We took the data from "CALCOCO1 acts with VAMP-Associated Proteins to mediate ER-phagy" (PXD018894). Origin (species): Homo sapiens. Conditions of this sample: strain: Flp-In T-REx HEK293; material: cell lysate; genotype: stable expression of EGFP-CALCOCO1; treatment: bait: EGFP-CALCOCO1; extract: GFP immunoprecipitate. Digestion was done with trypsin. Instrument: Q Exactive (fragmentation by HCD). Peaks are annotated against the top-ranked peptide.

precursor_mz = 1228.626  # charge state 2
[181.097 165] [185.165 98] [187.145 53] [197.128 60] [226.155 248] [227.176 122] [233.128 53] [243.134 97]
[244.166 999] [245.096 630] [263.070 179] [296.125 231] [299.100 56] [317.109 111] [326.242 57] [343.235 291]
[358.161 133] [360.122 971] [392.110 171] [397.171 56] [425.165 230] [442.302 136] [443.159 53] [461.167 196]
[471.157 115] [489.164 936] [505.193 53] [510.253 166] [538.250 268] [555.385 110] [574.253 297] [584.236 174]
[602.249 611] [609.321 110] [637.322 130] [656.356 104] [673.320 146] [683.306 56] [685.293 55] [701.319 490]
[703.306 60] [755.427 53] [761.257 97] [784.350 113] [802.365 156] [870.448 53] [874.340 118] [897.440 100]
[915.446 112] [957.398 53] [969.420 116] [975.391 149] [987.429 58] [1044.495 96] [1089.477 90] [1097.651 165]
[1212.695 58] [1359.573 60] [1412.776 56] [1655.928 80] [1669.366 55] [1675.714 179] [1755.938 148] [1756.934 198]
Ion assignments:
244.166,y2+
343.235,y3+
442.302,y4+
555.385,y5+
1097.651,y11+
1212.695,y12+
1412.776,y14+
1755.938,y17+
245.096,b2+
360.122,b3+
489.164,b4+
602.249,b5+
701.319,b6+
802.365,b7+
915.446,b8+
1044.495,b9+
1675.714,b16+
226.155,y2-H2O+
181.097,b2-CH4SO+
296.125,b3-CH4SO+
425.165,b4-CH4SO+
471.157,b4-H2O+
538.250,b5-CH4SO+
584.236,b5-H2O+
637.322,b6-CH4SO+
683.306,b6-H2O+
784.350,b7-H2O+
897.440,b8-H2O+
461.167,a4+
574.253,a5+
673.320,a6+
197.128,internal-VP
227.176,internal-IL
243.134,internal-EL
263.070,internal-M(ox)D
317.109,internal-DGGS
326.242,internal-LLV
358.161,internal-DEL
392.110,internal-M(ox)DE
505.193,internal-M(ox)DEL
1756.934,y17+ isotope
Putative IDs:
- PM(ox)DELVTLEEADGGSDILLVVPK, 95%
Modified residues: oxidation on M2
Formula: C107H178N24O39S
Calculated mass: 2455.2404 Da
Share of listed intensity explained: 84%
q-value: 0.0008
Protein: Calcium-binding and coiled-coil domain-containing protein 1 (CALCOCO1, Q9P1Z2)
Measured neutral mass: 2455.237 Da
Residues whose order the peaks leave open: P1-M2, E10-A11, G13-D16, P22-K23